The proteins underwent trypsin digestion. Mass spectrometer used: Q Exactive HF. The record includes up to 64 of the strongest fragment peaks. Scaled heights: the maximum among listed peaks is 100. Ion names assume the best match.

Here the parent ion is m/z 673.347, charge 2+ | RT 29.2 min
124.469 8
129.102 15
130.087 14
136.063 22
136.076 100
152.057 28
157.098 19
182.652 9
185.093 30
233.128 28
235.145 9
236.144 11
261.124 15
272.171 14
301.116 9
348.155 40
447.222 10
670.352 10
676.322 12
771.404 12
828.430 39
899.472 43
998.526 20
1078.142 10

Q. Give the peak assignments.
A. y2 +PR = 272.171 | y7 = 670.352 | y8 +T = 771.404 | y9 +G = 828.430 | y10 +A = 899.472 | y11 +V = 998.526 | b2 +SP = 185.093 | b3 +Y = 348.155 | b4 +V = 447.222 | b7 +AGT = 676.322 | a2 = 157.098 | internal PY-CO = 233.128 | internal PY = 261.124 | imm(Y) = 136.076

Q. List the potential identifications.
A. SPYVAGTGANGVPR
P(correct): 99%
Not ruled out: none close